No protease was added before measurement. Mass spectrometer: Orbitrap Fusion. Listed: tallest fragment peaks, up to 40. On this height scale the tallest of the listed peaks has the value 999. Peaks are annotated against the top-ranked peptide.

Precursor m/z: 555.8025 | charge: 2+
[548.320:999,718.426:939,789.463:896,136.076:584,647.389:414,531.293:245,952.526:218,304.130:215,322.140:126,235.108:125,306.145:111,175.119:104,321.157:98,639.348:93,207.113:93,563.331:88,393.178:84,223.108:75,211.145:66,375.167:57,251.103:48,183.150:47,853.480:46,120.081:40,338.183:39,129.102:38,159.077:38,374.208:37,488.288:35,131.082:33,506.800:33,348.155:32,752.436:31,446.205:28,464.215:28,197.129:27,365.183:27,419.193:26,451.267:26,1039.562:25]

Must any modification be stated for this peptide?
None.

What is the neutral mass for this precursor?
1109.590 Da, where the mass equals 2 times (m/z − 1.00728).

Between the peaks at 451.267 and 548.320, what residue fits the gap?
The spacing of 97.053 matches proline (P), whose residue mass is 97.053.

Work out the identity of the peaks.
131.082 a2+
136.076 imm(Y)
159.077 b2+
175.119 y1+
183.150 int PL-CO
197.129 int VP
207.113 int YA-CO
211.145 int PL
223.108 int SY-CO
235.108 int YA
251.103 int SY
304.130 b3-H2O+
306.145 int YAA
321.157 y2-NH3+
322.140 b3+
338.183 y2+
365.183 a4+
374.208 int PLY
375.167 b4-H2O+
393.178 b4+
446.205 b5-H2O+
451.267 y3+
464.215 b5+
531.293 y4-NH3+
548.320 y4+
647.389 y5+
718.426 y6+
789.463 y7+
952.526 y8+
1039.562 y9+

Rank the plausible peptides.
ASYAAVPLYR
Probability: 99%

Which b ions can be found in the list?
b2, b3, b4 and b5.

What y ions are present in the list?
y1, y2, y3, y4, y5, y6, y7, y8 and y9.

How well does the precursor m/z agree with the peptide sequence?
The theoretical value, m/z 555.8007, yields a relative error of +3.2 ppm.